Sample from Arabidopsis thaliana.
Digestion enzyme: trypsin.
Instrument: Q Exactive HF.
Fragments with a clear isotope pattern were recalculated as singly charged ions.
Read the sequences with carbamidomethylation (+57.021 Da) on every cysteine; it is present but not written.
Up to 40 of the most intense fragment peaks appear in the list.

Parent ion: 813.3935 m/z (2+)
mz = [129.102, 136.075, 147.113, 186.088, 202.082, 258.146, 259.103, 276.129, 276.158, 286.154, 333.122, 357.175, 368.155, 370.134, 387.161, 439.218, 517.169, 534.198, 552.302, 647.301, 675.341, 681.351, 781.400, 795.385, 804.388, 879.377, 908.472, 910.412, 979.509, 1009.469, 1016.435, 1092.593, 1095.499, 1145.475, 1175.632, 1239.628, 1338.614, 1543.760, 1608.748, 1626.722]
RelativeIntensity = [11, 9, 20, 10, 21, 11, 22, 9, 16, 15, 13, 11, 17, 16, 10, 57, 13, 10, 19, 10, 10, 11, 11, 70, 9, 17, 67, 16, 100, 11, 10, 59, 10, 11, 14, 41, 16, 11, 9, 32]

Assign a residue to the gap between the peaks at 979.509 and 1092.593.
The step is 113.084; leucine or isoleucine (L/I) has residue mass 113.084 and matches it.

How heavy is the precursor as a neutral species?
Result 1624.772 Da; calc: (m/z − 1.00728) × 2.

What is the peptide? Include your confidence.
#1 SNGQM(ox)LAINEIYEK, probability 99%

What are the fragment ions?
y1-H2O+: 129.102
Y immonium: 136.075
y1+: 147.113
int GQ: 186.088
b2+: 202.082
y2-H2O+: 258.146
b3+: 259.103
y2+: 276.158
int GQM(ox): 333.122
int INE: 357.175
b4-NH3+: 370.134
b4+: 387.161
y3+: 439.218
b5-NH3+: 517.169
b5+: 534.198
y4+: 552.302
y11-H2O++: 675.341
y5+: 681.351
parent-CH4SO++: 781.400
y6+: 795.385
parent-H2O++: 804.388
y7+: 908.472
y8+: 979.509
y9+: 1092.593
y10-CH4SO+: 1175.632
y10+: 1239.628

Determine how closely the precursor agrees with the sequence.
Calc. m/z 813.3956, error -2.6 ppm.